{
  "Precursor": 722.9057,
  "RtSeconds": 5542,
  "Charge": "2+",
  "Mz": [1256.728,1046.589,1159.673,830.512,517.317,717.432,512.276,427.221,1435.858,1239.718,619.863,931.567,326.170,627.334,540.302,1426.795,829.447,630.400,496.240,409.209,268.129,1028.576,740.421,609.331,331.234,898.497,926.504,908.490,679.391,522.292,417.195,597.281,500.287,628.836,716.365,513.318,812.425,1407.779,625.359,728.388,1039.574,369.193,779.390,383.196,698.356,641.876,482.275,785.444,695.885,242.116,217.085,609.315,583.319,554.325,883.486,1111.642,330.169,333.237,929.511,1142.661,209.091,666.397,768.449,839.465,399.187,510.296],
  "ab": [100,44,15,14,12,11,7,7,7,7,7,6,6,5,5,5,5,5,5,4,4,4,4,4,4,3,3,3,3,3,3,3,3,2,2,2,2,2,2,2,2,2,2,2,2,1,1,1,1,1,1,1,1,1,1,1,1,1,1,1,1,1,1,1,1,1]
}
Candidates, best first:
1) STPLDTLSIWLAK	tentative, 50%
2) STPIDTLSIWLAK	tentative, 50%
Precursor neutral mass: 1443.797 Da
Ions assigned (top candidate):
331.234  y3
517.317  y4
630.400  y5
717.432  y6
830.512  y7
931.567  y8
1046.589  y9
1159.673  y10
1256.728  y11
679.391  y12²⁺
728.388  b7
500.287  y4-NH3
1028.576  y9-H2O
1142.661  y10-NH3
619.863  y11-H2O²⁺
268.129  b3-H2O
496.240  b5-H2O
597.281  b6-H2O
326.170  int. PLD
330.169  int. LDT
427.221  int. TPLD
540.302  int. PLDTL
627.334  int. PLDTLS

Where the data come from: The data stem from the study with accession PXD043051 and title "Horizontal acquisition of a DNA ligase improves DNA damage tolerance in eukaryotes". Species: Adineta vaga. The enzyme used for digestion was trypsin. The spectra were recorded on timsTOF Pro.